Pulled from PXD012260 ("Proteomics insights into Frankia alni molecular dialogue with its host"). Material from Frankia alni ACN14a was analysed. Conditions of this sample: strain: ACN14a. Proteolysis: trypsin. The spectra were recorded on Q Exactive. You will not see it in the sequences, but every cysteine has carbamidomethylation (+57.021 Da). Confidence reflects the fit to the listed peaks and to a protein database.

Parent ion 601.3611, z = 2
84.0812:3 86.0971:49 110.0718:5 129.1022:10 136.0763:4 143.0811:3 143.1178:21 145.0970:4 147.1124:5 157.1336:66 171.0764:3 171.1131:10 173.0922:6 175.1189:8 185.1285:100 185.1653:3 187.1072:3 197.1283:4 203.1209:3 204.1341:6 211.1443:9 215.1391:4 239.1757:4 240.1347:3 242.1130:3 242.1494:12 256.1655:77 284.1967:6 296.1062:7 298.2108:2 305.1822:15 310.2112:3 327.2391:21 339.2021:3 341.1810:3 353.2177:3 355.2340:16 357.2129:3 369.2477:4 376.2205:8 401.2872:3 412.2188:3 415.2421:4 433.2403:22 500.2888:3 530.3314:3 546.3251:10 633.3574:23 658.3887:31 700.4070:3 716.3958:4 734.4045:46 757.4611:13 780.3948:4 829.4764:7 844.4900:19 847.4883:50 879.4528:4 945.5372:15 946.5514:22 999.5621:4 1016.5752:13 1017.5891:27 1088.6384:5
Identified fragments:
y1: 147.11
y2: 204.13
y3: 305.18
y4: 376.22
y5: 433.24
y6: 546.33
y7: 633.36
y8: 734.40
y9: 847.49
y10: 946.55
y11: 1017.59
y12: 1088.64
b2: 185.13
b3: 256.17
b4: 355.23
y1-18: 129.10
y2-17: 187.11
y8-18: 716.40
y9-18: 829.48
y9-18^2: 415.24
a2: 157.13
a4: 327.24
int(AA): 143.08
int(AV-28): 143.12
int(AT-28): 145.10
int(AV): 171.11
int(AT): 173.09
int(LT-18): 197.13
int(LT): 215.14
int(AAV): 242.15
int(AVL): 284.20
immonium K-17: 84.08
immonium L/I: 86.10
Peptide candidates:
#1 LAAVLTSLGATGK (99%)
Chemical formula: C53H96N14O17
Theoretical neutral mass: 1200.7078 Da
Mass error: -0.1 ppm
Share of listed intensity explained: 78%
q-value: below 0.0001
Protein match: Probable cytosol aminopeptidase (pepA, Q0RFF5)
Protein's organism: Frankia alni